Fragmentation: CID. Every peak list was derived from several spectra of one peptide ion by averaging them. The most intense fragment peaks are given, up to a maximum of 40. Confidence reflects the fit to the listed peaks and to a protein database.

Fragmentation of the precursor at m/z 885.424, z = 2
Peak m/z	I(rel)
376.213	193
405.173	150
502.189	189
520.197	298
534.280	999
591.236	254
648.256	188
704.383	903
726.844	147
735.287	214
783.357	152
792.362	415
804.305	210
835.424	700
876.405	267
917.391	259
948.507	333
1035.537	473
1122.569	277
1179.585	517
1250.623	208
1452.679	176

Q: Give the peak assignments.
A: y4 at 376.213; y6 at 534.280; y8 at 704.383; y9 at 835.424; y10 at 948.507; y11 at 1035.537; y12 at 1122.569; y13 at 1179.585; y14 at 1250.623; y16 at 1452.679; y16++ at 726.844; y17++ at 792.362; b4 at 405.173; b5 at 520.197; b6 at 591.236; b7 at 648.256; b8 at 735.287; y17-H2O++ at 783.357; b5-H2O at 502.189; b9-H2O at 804.305; b10-H2O at 917.391; precursor-H2O++ at 876.405

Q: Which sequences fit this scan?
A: SVMSDAGSSLMGIGTATGK [high, 99%]

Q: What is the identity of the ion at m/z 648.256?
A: The m/z 648.256 peak is b7, meaning the first 7 residues (SVMSDAG), charge 1+.

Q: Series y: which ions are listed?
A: y4, y6, y8, y9, y10, y11, y12, y13, y14, y16 and y17.

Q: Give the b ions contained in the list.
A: b4, b5, b6, b7 and b8.